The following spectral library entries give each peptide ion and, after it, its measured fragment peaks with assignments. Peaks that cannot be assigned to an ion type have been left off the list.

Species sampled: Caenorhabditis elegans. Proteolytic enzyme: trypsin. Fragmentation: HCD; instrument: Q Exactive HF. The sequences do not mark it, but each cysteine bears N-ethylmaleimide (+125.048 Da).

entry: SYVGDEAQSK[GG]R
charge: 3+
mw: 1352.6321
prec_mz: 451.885
mzs: [101.071, 102.055, 129.102, 136.076, 145.061, 157.097, 173.056, 175.119, 201.087, 217.082, 223.108, 245.077, 251.103, 272.124, 302.098, 316.114, 350.171, 352.196, 373.136, 401.166, 407.713, 417.257, 474.232, 493.736, 494.233, 502.741, 504.289, 552.275, 614.337, 615.321, 632.347, 686.356, 703.384, 814.415, 832.429, 947.454, 1004.476]
intensities: [0.05, 0.07, 0.07, 0.18, 0.03, 0.03, 0.10, 0.09, 0.03, 0.03, 1.00, 0.05, 0.28, 0.07, 0.07, 0.02, 0.02, 0.02, 0.04, 0.03, 0.03, 0.05, 0.03, 0.02, 0.02, 0.06, 0.28, 0.06, 0.03, 0.04, 0.23, 0.03, 0.20, 0.02, 0.07, 0.03, 0.12]
ann: ["Q immonium", "E immonium", "VG-CO internal", "Y immonium", "GD-CO internal", "VG internal", "GD internal", "y1", "EA internal", "DE-CO internal", "a2", "DE internal", "b2", "VGD internal", "GDE internal", "DEA internal", "b3", "y5^2", "GDEA internal", "VGDE internal", "y6-H2O^2", "y2", "y7^2", "y8-H2O^2", "y8-NH3^2", "y8^2", "y3", "y9^2", "y4-H2O", "y4-NH3", "y4", "y5-NH3", "y5", "y6-H2O", "y6", "y7", "y8"]
Posterior probability: 99%